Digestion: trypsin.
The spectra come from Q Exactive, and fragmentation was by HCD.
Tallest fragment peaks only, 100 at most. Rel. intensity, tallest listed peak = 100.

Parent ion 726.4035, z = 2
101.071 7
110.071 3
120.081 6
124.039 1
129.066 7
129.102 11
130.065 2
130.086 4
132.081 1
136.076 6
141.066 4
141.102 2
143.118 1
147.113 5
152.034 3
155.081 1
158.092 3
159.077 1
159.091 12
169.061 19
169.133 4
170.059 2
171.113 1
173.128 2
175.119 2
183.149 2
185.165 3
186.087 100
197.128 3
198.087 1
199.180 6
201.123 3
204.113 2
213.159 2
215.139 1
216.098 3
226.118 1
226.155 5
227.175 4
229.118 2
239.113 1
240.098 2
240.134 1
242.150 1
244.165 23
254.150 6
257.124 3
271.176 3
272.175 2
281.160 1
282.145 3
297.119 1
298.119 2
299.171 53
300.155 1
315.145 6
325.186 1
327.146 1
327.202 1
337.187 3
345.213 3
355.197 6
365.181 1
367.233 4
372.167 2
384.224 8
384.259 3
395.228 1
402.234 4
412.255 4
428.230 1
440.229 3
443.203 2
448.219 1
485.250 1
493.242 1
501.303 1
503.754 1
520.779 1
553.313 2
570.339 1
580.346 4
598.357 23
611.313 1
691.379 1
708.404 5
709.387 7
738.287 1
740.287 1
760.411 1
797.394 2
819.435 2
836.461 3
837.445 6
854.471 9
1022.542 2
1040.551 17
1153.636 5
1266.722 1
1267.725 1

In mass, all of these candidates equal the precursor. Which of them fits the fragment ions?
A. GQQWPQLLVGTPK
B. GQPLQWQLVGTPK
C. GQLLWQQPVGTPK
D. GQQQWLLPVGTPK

GQLLWQQPVGTPK, choice C. b and y ions that find a matching peak: 7 for A, 7 for B, 14 for C and 8 for D.

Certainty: 0.99
Interpreted peaks: immonium Q = 101.07, y1-H2O = 129.10, y1-NH3 = 130.09, int. GT-H2O = 141.07, y1 = 147.11, a2 = 158.09, int. GT = 159.08, immonium W = 159.09, b2-NH3 = 169.06, int. PV-CO = 169.13, b2 = 186.09, int. PV = 197.13, int. LL-CO = 199.18, int. QP = 226.12, y2-H2O = 226.16, int. LL = 227.18, int. QL = 242.15, y2 = 244.17, int. PVG = 254.15, int. QQ = 257.12, a3 = 271.18, b3-H2O = 281.16, b3-NH3 = 282.15, b3 = 299.17, int. WQ = 315.15, int. QPV = 325.19, y3-H2O = 327.20, y3 = 345.21, y7-NH3++ = 355.20, y4-H2O = 384.22, a4 = 384.26, b4-NH3 = 395.23, y4 = 402.23, b4 = 412.26, int. LWQ = 428.23, int. WQQ = 443.20, y5 = 501.30, y9++ = 520.78, y6-H2O = 580.35, y6 = 598.36, y7-H2O = 708.40, y7-NH3 = 709.39, y8-H2O = 836.46, y8-NH3 = 837.45, y8 = 854.47, y9-H2O = 1022.54, y9 = 1040.55, y10 = 1153.64, y11 = 1266.72, y11 isotope = 1267.73